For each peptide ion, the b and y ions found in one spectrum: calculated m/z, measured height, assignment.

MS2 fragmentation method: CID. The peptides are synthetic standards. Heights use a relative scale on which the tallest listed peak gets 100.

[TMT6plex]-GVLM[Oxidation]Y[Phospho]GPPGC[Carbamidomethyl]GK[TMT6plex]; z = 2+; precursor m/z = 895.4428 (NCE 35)
287.192 15 b1
376.276 23 y1
386.260 45 b2
433.297 33 y2
499.344 61 b3
572.757 1 y8++
593.328 18 y3
646.380 27 b4
650.349 20 y4
702.816 5 y10++
747.402 36 y5
844.455 100 y6
901.476 32 y7
946.431 52 b6
1043.483 8 b7
1144.506 29 y8
1197.558 13 b9
1291.541 26 y9
1357.588 18 b10
1404.625 22 y10
1414.610 16 b11
1503.694 6 y11

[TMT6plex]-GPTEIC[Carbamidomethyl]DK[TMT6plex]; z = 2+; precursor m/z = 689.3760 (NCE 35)
287.192 10 b1
376.276 100 y1
382.712 2 y4++
384.244 5 b2
447.234 5 y5++
485.292 6 b3
491.303 10 y2
546.284 10 y7++
614.335 38 b4
651.333 27 y3
727.419 14 b5
764.417 23 y4
887.449 10 b6
893.460 7 y5
994.508 3 y6
1002.476 98 b7
1091.560 17 y7

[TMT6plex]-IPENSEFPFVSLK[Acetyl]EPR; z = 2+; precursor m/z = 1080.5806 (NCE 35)
343.254 24 b1
401.214 1 y3
557.816 2 y9++
569.350 3 b3
571.320 4 y4
683.393 11 b4
684.404 13 y5
771.436 29 y6
870.504 7 y7
899.467 12 b6
909.457 6 y15++
1017.573 4 y8
1046.536 18 b7
1114.625 51 y9
1261.694 28 y10
1290.657 1 b9
1389.725 9 b10
1390.737 6 y11
1476.757 1 b11
1477.769 24 y12
1589.841 3 b12
1591.812 3 y13
1817.907 100 y15
1888.989 5 b14

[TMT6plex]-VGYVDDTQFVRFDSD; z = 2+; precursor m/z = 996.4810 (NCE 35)
329.239 2 b1
386.260 4 b2
549.323 8 b3
639.273 4 y5
648.392 6 b4
738.342 2 y6
755.399 12 b11++
763.419 28 b5
828.933 4 b12++
832.365 1 y14++
878.446 46 b6
885.410 6 y7
886.446 100 b13++
929.962 26 b14++
979.493 6 b7
1013.469 1 y8
1107.552 7 b8
1114.516 42 y9
1229.543 22 y10
1254.620 6 b9
1344.570 6 y11
1353.689 6 b10
1443.639 6 y12
1606.702 1 y13
1663.724 7 y14

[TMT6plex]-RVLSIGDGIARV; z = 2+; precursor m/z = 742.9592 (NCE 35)
344.193 6 y7++
345.224 1 y3
386.271 6 b1
485.798 13 b7++
514.309 3 b8++
515.330 92 y5
570.851 4 b9++
598.424 2 b3
606.369 4 b10++
630.357 1 y6
684.420 28 b11++
685.456 43 b4
687.378 2 y7
798.540 2 b5
800.462 1 y8
855.561 2 b6
887.495 2 y9
970.588 100 b7
1000.579 5 y10
1027.610 2 b8
1099.647 10 y11
1140.694 2 b9
1211.731 3 b10

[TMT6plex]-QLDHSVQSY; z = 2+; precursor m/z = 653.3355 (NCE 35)
269.113 2 y2
358.229 2 b1
362.203 10 b4++
397.172 31 y3
405.719 21 b5++
455.253 25 b6++
471.313 4 b2
496.240 3 y4
519.282 100 b7++
562.799 61 b8++
583.272 3 y5
586.340 17 b3
720.331 7 y6
723.399 19 b4
810.431 16 b5
835.358 2 y7
909.499 48 b6
1037.558 3 b7

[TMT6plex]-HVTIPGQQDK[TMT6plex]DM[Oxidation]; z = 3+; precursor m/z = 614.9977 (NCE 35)
281.080 1 y2
417.755 1 b6++
441.215 3 y5++
466.298 1 b2
481.785 2 b7++
505.245 2 y6++
545.814 10 b8++
567.345 4 b3
582.282 100 y8++
603.327 4 b9++
638.338 4 y3
680.429 41 b4
753.365 7 y4
781.956 11 b10++
834.503 2 b6
839.470 9 b11++
881.424 4 y5
962.562 2 b7
1163.556 1 y8

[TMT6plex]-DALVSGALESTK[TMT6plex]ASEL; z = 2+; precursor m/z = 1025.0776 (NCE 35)
345.197 38 b1
416.234 46 b2
529.318 87 b3
628.387 73 b4
715.419 32 b5
772.440 24 b6
776.472 20 y5
815.974 53 b12++
843.477 54 b7
851.493 56 b13++
852.983 3 y15++
877.519 18 y6
895.009 34 b14++
956.561 34 b8
959.530 88 b15++
964.551 61 y7
1085.604 49 b9
1093.594 40 y8
1172.636 12 b10
1206.678 37 y9
1273.684 5 b11
1277.715 18 y10
1334.736 46 y11
1421.769 100 y12
1520.837 38 y13
1633.921 13 y14
1704.958 21 y15

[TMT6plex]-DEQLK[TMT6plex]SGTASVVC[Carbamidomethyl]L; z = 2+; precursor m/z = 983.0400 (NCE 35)
292.133 1 y2
345.197 5 b1
474.240 4 b2
602.298 4 b3
608.851 2 b7++
659.374 7 b8++
694.893 18 b9++
715.382 4 b4
738.409 54 b10++
787.943 60 b11++
837.477 100 b12++
893.440 1 y9
917.493 39 b13++
1072.640 8 b5
1159.672 3 b6
1216.694 1 b7
1250.698 4 y10
1317.741 2 b8
1363.782 2 y11
1388.779 4 b9
1475.811 3 b10
1491.840 2 y12
1574.879 4 b11
1620.883 3 y13
1673.947 4 b12

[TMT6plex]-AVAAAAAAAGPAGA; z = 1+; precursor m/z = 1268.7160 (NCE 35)
372.188 1 y5
400.276 7 b2
443.225 1 y6
471.313 13 b3
514.262 2 y7
542.350 25 b4
585.299 2 y8
613.387 38 b5
656.336 3 y9
684.424 58 b6
727.373 3 y10
755.461 80 b7
798.410 3 y11
826.498 100 b8
869.448 2 y12
897.536 84 b9
954.557 66 b10
1051.610 2 b11
1122.647 15 b12
1179.668 13 b13

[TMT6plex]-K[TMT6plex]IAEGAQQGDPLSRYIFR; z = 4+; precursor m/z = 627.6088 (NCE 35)
450.800 2 b4++
451.242 1 y11+++
479.310 2 b5++
514.829 3 b6++
517.607 4 y13+++
526.306 100 y8++
578.858 5 b7++
579.629 1 y15+++
587.428 2 b1
598.335 1 y4
612.330 2 y10++
642.887 4 b8++
671.398 1 b9++
728.912 81 b10++
778.439 2 b17+++
804.418 2 y14++
877.496 2 b13++
904.458 1 y16++
1028.651 1 b6

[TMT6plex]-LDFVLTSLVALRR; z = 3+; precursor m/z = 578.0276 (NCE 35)
175.119 13 y1
258.174 2 y4++
307.708 4 y5++
331.220 2 y2
343.254 4 b1
364.250 4 y6++
407.767 3 y7++
444.304 7 y3
458.281 41 b2
514.832 4 y9++
515.341 18 y4
564.367 13 y10++
605.350 20 b3
614.410 12 y5
637.901 50 y11++
695.414 17 y12++
704.418 56 b4
727.494 4 y6
779.482 100 b12++
814.526 4 y7
817.502 21 b5
915.573 3 y8
918.550 3 b6
1005.582 6 b7
1118.666 3 b8
1217.734 2 b9
1288.771 2 b10
1401.855 1 b11

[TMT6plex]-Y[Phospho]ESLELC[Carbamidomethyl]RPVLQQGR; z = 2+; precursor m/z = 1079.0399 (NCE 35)
360.199 10 y3
399.235 8 y7++
473.200 24 b1
477.286 7 y8++
488.258 15 y4
557.301 6 y9++
601.342 34 y5
602.242 34 b2
613.843 15 y10++
678.364 7 y11++
680.812 5 b8++
689.274 19 b3
700.410 13 y6
729.339 15 b9++
734.906 15 y12++
778.422 52 y13++
797.463 100 y7
802.359 28 b4
835.415 21 b11++
842.944 19 y14++
899.444 23 b12++
931.401 90 b5
953.564 41 y8
963.473 35 b13++
991.984 45 b14++
1044.485 66 b6
1113.595 27 y9
1204.516 12 b7
1226.679 66 y10
1355.721 19 y11
1360.617 37 b8
1468.805 9 y12
1555.837 33 y13
1556.738 25 b10
1669.822 21 b11
1684.880 4 y14
1797.881 10 b12
1925.939 4 b13
1982.961 3 b14